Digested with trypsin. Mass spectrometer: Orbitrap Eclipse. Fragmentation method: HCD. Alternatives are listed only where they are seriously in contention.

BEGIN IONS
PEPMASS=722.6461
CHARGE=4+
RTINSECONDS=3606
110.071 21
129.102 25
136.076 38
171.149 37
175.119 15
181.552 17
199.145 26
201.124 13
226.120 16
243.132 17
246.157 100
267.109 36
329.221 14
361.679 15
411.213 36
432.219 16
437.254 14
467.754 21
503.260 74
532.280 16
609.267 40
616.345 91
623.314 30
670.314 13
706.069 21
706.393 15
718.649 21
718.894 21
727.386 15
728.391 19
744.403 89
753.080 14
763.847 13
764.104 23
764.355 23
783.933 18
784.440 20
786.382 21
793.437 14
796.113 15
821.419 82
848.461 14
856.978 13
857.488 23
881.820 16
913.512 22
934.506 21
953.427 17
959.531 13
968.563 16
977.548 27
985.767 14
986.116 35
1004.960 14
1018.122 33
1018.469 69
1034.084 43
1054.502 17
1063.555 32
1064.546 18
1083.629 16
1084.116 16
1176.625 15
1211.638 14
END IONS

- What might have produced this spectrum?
  HEVDQLVLELQKVKQENIQLAADAR, confident, 99%

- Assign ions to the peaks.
  immonium H at 110.071, y1 at 175.119, y2 at 246.157, b2 at 267.109, b6^2+ at 361.679, b7^2+ at 411.213, y4 at 432.219, b8^2+ at 467.754, y5 at 503.260, b9^2+ at 532.280, b5 at 609.267, y6 at 616.345, y7-NH3 at 727.386, y7 at 744.403, y14-NH3^2+ at 783.933, y14-NH3^2+ iso1 at 784.440, b7 at 821.419, y8 at 857.488, b8 at 934.506, y17^2+ at 977.548, y18^2+ at 1034.084, b9 at 1063.555, y19^2+ at 1083.629, b10 at 1176.625